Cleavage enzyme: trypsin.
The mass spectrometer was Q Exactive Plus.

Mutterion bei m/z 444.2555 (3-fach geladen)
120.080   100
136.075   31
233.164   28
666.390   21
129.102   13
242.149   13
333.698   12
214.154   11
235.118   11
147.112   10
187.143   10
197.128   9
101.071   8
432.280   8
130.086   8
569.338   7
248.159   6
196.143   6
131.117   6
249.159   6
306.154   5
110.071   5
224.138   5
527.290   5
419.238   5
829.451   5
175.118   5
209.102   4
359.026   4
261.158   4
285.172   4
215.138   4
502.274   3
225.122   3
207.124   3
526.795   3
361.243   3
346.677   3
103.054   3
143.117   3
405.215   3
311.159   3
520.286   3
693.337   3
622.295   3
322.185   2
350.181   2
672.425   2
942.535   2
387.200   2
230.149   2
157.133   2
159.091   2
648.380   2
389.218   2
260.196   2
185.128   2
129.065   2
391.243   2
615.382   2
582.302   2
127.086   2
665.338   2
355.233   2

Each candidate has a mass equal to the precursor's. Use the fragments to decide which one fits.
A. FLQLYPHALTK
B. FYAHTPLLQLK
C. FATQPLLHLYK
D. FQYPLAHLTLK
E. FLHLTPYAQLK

Pick A, FLQLYPHALTK. The b and y ion matches total 12 for A, 2 for B, 1 for C, 3 for D and 4 for E.

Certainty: 99%
Assignments: 101.071 Imm-Q, 110.071 Imm-H, 120.080 Imm-F, 129.102 y1-H2O, 130.086 y1-NH3, 136.075 Imm-Y, 147.112 y1, 157.133 int. AL-CO, 185.128 int. AL, 187.143 int. LT-CO, 197.128 int. LT-H2O, 207.124 int. PH-CO, 209.102 int. HA, 214.154 int. LQ-CO, 215.138 int. LT, 230.149 y2-H2O, 233.164 a2, 235.118 int. PH, 242.149 int. LQ, 248.159 y2, 261.158 b2, 285.172 y5++, 306.154 int. PHA, 322.185 int. HAL, 333.698 y6++, 355.233 int. LQL, 361.243 y3, 389.218 b3, 419.238 int. PHAL, 432.280 y4, 520.286 int. PHALT, 526.795 y9-H2O++, 527.290 y9-NH3++, 569.338 y5, 648.380 y6-H2O, 666.390 y6, 829.451 y7, 942.535 y8